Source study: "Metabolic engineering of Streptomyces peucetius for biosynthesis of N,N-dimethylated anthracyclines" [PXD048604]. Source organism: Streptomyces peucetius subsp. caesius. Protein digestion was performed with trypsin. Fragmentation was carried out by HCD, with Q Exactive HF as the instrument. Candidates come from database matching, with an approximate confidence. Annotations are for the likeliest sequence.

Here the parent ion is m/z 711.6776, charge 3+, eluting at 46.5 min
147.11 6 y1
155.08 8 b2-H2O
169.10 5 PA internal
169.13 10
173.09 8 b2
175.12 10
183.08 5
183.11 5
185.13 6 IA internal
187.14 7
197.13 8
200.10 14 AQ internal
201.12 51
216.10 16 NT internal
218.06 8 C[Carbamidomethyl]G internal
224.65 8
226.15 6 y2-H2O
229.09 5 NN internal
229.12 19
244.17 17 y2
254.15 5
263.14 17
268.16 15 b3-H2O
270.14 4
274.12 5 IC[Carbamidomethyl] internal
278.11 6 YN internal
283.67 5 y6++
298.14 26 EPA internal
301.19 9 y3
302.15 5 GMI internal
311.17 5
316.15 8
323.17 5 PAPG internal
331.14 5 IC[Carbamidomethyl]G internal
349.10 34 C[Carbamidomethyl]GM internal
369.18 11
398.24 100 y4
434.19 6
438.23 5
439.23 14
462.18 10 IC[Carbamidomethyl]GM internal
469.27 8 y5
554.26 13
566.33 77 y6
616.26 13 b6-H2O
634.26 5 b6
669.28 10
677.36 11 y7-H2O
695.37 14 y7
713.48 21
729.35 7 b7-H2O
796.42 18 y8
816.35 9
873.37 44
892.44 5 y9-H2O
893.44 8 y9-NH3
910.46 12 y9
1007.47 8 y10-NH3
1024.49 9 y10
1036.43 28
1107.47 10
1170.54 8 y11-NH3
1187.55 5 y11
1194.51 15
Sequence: ATIC[Carbamidomethyl]GMIAQYNNTEPAPGPK (high, 99%)
Precursor error: +3.7 ppm
Backbone bonds with an ion: 13 of 19
Residues the ladder does not order: A1-T2, I3-M6, I7-Q9
Further peaks fit a co-eluting peptide: DLSAYGFDDYTR (2+, m/z 711.81): y1 (175.12) | b2 (229.12) | b3 (316.15) | y4 (554.26) | y5 (669.28) | y6 (816.35) | y7 (873.37) | y8 (1036.43) | y9 (1107.47) | y10 (1194.51)